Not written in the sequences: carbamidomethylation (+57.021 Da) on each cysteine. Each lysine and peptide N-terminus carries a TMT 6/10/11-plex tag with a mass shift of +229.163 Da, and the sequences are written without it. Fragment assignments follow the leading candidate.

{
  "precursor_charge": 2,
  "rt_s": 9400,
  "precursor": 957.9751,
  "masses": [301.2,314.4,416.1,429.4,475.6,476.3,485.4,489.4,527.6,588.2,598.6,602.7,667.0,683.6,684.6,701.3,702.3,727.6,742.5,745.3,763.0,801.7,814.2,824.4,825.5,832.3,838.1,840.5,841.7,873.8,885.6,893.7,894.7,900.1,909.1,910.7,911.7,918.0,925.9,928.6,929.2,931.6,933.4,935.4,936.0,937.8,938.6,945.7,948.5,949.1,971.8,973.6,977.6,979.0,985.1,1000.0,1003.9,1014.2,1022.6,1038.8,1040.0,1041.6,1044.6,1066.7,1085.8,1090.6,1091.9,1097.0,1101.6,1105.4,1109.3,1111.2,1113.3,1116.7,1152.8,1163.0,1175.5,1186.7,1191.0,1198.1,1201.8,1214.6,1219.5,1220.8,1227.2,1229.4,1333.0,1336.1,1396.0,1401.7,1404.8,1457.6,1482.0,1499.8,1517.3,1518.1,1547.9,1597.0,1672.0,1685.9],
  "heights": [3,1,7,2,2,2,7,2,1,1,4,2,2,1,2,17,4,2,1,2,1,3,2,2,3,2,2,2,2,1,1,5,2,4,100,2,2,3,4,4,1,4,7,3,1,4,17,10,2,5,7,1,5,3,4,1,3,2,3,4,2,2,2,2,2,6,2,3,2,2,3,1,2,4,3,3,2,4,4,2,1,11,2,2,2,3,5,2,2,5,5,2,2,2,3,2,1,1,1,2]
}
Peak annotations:
701.3: y6
977.6: y8
1090.6: y9
301.2: b1
416.1: b2
825.5: b5
938.6: b6
1101.6: b7
1214.6: b8
1401.7: y12-98
485.4: b3-98
598.6: b4-98
840.5: b6-98
1116.7: b8-98
1186.7: a8
909.1: parent-98^2+
949.1: parent-18^2+
702.3: y6 13C
Plausible peptides:
#1 ADS(ph)IEIYIPEAQTR (99%)
Modifications: phosphorylation on S3
Formula: C78[13C]4H133N19[15N]O30P
Monoisotopic mass: 1913.9339 Da
Share of listed intensity explained: 51%
Bond coverage: 6 of 13
Neutral mass: 1913.936 Da

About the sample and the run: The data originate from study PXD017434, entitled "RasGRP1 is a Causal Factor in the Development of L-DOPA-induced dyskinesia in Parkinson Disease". organism=Mus musculus. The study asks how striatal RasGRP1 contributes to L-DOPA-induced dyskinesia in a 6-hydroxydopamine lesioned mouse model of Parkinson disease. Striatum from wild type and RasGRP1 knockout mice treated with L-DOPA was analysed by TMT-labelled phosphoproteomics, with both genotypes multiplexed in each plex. The sample: material: striatum; treatment: L-DOPA; extract: phosphopeptide enrichment (Fe-NTA). Digested with trypsin. Acquired on Orbitrap Fusion with CID. MS2 resolution: low (0.5 m/z tolerance).